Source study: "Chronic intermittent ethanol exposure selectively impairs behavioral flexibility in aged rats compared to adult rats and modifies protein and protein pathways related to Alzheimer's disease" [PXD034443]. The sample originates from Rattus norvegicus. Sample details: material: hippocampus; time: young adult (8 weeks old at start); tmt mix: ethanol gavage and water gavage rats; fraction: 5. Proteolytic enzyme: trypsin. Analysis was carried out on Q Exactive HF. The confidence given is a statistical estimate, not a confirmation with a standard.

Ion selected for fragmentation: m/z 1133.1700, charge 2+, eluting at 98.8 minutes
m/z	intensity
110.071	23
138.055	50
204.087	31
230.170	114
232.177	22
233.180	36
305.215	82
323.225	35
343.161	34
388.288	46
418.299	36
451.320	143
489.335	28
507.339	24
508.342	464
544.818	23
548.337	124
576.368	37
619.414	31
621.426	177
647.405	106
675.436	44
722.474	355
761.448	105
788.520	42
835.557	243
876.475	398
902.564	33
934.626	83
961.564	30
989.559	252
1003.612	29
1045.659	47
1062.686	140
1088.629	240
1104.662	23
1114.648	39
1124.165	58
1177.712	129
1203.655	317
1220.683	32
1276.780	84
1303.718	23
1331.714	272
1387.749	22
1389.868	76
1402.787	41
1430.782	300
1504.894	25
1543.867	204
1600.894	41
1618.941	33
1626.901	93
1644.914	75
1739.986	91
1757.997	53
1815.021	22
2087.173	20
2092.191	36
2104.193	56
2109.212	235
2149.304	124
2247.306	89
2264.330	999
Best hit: DK[TMTpro]VNDIVDQVITIGK[TMTpro] (high)
Calculated monoisotopic mass: 2264.3237 Da
Error: +0.8 ppm
Bond coverage: 13 of 14
Observed mass: 2264.325 Da
Fragment assignments:
110.071	23	unknown
138.055	50	unknown
204.087	31	unknown
230.170	114	unknown
232.177	22	unknown
233.180	36	unknown
305.215	82	whole tag
323.225	35	unknown
343.161	34	internal-NDI
388.288	46	unknown
418.299	36	unknown
451.320	143	y1
489.335	28	unknown
507.339	24	unknown
508.342	464	y2
544.818	23	b7 2+
548.337	124	b2
576.368	37	unknown
619.414	31	a3
621.426	177	y3
647.405	106	b3
675.436	44	unknown
722.474	355	y4
761.448	105	b4
788.520	42	unknown
835.557	243	y5
876.475	398	b5
902.564	33	unknown
934.626	83	y6
961.564	30	a6
989.559	252	b6
1003.612	29	unknown
1045.659	47	y7-NH3
1062.686	140	y7
1088.629	240	b7
1104.662	23	unknown
1114.648	39	unknown
1124.165	58	precursor-H2O 2+
1177.712	129	y8
1203.655	317	b8
1220.683	32	unknown
1276.780	84	y9
1303.718	23	a9
1331.714	272	b9
1387.749	22	unknown
1389.868	76	y10
1402.787	41	a10
1430.782	300	b10
1504.894	25	y11
1543.867	204	b11
1600.894	41	unknown
1618.941	33	y12
1626.901	93	b12-H2O
1644.914	75	b12
1739.986	91	b13-H2O
1757.997	53	b13
1815.021	22	b14
2087.173	20	unknown
2092.191	36	unknown
2104.193	56	unknown
2109.212	235	unknown
2149.304	124	unknown
2247.306	89	unknown
2264.330	999	unknown